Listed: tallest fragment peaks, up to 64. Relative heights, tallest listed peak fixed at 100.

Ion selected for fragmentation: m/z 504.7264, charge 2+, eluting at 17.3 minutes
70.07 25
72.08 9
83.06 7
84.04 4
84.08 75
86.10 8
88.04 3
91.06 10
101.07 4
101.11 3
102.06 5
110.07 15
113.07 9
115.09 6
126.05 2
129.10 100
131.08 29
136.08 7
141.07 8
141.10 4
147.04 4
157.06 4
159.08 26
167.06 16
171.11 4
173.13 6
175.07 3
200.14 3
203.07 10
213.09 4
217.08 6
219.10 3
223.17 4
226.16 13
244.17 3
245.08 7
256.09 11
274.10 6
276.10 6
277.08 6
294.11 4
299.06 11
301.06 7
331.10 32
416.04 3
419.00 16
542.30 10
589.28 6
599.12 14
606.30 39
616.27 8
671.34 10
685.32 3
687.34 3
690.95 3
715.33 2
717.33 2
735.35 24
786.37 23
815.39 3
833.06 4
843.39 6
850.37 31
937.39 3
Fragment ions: 294.11 = y2 +QM(+15.99) | 606.30 = y5 +GRV | 735.35 = y6 +E | 850.37 = y7 +D | 937.39 = y8 +S | 159.08 = b2 +AS | 274.10 = b3 +D | 616.27 = b6 +EGR | 715.33 = b7 +V | 843.39 = b8 +Q | 276.10 = y2-H2O | 277.08 = y2-NH3 | 542.30 = y5-CH4SO | 589.28 = y5-NH3 | 671.34 = y6-CH4SO | 717.33 = y6-H2O | 786.37 = y7-CH4SO | 141.07 = b2-H2O | 256.09 = b3-H2O | 131.08 = a2 | 687.34 = a7 | 72.08 = immonium V | 84.04 = immonium E-H2O | 88.04 = immonium D | 101.07 = immonium Q | 102.06 = immonium E
Candidates, best first:
- ASDEGRVQM(+15.99) - 99%
PTMs: oxidation on M9 | Molecular formula: C38H65N13O17S | Theoretical neutral mass: 1007.4342 Da | Error: +4.0 ppm | Cleavages seen: 7 of 8 | Order not shown by the fragments: G5-R6

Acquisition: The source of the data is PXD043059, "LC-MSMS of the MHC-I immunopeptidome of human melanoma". Biological source: Homo sapiens. Sample conditions: extract: MHC class I immunoprecipitated peptides. Note that the peptides were measured with no protease digestion. Instrument | orbitrap.